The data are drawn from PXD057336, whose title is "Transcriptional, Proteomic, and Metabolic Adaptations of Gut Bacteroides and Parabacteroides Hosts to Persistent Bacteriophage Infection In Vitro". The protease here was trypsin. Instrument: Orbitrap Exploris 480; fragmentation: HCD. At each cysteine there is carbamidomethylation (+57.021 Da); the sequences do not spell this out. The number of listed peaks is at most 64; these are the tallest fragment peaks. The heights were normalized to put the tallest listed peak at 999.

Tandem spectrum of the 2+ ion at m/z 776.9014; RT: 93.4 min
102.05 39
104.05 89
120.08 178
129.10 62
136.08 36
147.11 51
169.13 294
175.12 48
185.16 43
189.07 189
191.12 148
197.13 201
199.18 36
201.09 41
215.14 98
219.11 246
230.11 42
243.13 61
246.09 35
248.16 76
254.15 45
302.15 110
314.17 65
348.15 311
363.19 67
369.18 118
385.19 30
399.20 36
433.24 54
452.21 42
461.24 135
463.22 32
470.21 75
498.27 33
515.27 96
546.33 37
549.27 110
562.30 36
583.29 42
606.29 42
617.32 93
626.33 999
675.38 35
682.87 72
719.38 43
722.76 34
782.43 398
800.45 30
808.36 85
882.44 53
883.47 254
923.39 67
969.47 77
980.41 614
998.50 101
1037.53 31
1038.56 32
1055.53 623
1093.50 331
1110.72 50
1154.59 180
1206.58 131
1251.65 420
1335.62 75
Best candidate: MGLPVGDTPGLGPWR
Match confidence: 99%
Alternatives: -
Mods: none
Chemical formula: C70H109N19O19S
Calculated monoisotopic mass: 1551.7868 Da
Explained intensity: 53%
Bond coverage: 9 of 14
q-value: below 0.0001
Neutral mass: 1551.788 Da
Residues whose order the peaks leave open: M1-G2, P9-L11, G12-W14
Annotation:
104.05 immonium M
169.13 int PV-CO
175.12 y1
189.07 b2
197.13 int PV
254.15 int PVG
302.15 b3
369.18 int PVGD
399.20 b4
498.27 b5
515.27 y4
617.32 y12-H2O 2+
626.33 y12 2+
682.87 y13 2+
782.43 y7
883.47 y8
998.50 y9
1055.53 y10
1154.59 y11
1251.65 y12
Likely interfering peptide: FAELLGDCVWDTK, charge 2, m/z 777.36; its peaks: y1 147.11, b2 219.11, y2 248.16, b3 348.15, y3 363.19, b4 461.24, y4 549.27, y6 808.36, y7 923.39, y8 980.41, y9 1093.50, y10 1206.58, y11 1335.62